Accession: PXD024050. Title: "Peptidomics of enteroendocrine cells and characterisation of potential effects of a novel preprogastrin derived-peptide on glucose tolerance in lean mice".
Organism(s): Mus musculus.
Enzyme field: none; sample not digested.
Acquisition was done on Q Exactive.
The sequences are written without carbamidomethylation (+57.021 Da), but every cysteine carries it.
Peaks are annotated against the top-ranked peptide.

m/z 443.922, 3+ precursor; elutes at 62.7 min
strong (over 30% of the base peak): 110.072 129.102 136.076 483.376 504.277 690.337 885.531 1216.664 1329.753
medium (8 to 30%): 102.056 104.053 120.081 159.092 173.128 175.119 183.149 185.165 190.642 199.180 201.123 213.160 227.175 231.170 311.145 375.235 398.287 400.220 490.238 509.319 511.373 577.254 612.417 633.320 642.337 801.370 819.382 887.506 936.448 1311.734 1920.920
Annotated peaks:
mz,ion
375.235,y3 +SRL
504.277,y4 +E
633.320,y5 +E
690.337,y6 +G
819.382,y7 +E
398.287,b3 +RKL
511.373,b4 +L
801.370,y7-H2O
190.642,b3-H2O²⁺
483.376,a4
1329.753,prec
102.056,imm. E
Best candidate: RKLLEGEESRL (confidence 0.50) or RKLLEGEESRI (confidence 0.50)
Neutral mass: 1328.744 Da